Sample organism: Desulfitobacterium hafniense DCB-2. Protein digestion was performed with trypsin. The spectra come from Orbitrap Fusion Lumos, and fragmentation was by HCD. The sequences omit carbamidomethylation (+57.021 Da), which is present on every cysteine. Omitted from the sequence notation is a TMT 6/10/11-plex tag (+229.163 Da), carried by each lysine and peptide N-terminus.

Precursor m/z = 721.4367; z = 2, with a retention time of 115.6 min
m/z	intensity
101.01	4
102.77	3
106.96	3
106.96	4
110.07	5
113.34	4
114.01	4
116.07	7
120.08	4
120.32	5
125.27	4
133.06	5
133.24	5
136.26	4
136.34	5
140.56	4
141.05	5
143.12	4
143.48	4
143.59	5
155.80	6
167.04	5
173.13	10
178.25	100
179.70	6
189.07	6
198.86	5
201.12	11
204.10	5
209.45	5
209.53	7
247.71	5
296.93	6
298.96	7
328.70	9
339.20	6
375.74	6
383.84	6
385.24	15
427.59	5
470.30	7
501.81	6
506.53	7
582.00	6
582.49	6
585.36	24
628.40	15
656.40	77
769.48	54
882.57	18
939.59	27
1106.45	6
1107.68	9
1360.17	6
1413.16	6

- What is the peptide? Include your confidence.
  LGANAILGVSLAN (99%)

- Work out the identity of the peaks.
  y1 at 133.06; y2 at 204.10; b4 at 585.36; a5 at 628.40; b5 at 656.40; b6 at 769.48; b7 at 882.57; b8 at 939.59; b10-H2O at 1107.68

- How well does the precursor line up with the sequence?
  The m/z calculates to 721.4324, so the error is +5.9 ppm.